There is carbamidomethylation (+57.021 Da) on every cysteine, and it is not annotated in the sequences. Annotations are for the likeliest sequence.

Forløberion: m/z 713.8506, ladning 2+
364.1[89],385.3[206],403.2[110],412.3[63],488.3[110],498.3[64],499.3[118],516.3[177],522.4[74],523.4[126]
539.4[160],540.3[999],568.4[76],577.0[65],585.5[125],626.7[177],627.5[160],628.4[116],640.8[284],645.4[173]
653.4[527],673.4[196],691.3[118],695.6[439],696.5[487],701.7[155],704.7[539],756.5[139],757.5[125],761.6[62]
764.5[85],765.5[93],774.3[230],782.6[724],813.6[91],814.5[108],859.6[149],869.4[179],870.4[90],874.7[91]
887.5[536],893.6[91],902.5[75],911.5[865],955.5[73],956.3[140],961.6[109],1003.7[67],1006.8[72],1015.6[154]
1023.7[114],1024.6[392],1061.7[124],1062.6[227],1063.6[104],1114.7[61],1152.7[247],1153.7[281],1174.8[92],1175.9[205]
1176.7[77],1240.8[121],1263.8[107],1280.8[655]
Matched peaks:
y4	540.3
y7	911.5
y6	782.6
b10	1280.8
p-H2O^2+	704.7
b7	887.5
y5	653.4
y8	1024.6
y9	1153.7
b9	1152.7
b6	774.3
b3-H2O	385.3
b7-H2O	869.4
b4	516.3
b5	645.4
b6-H2O	756.5
y4-NH3	523.4
y10	1240.8
b8	1023.7
b3	403.2
a4	488.3
b7-H2O isotope	870.4
y6-H2O	764.5
y4-H2O	522.4
b9^2+	577.0
b4-H2O	498.3
Possible sequences:
1) WSELEEIK(+8.01)EQQ (prob. 99%)
Calculated monoisotopic mass: 1425.6867 Da | Precursor mass error: -0.1 ppm | Bonds covered: 10 of 10 | From protein: ABC transporter, ATP-binding protein (NWMN_0688, A0A0H3K7H8) | Protein's organism: Staphylococcus aureus | Residues whose order the peaks leave open: none

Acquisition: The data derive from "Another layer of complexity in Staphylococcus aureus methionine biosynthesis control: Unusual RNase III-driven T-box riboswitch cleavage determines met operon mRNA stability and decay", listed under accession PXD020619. The sample derives from Staphylococcus aureus subsp. aureus str. Newman. The study examines how a T-box riboswitch and RNase III/RNase J-mediated RNA decay control the methionine biosynthesis operon metICFE-mdh in Staphylococcus aureus. For proteomics, bacteria grown in chemically defined medium without methionine were given methionine and sampled over time, both for label-free protein quantification and for protein half-life determination by a SILAC-style heavy/light arginine and lysine medium switch. The sample: strain: Newman; material: cells; medium: chemically defined medium without methionine; treatment: methionine addition after methionine deprivation; dose: 10 mM methionine. Digest: trypsin. The fragment scans are low resolution (about ±0.5 m/z).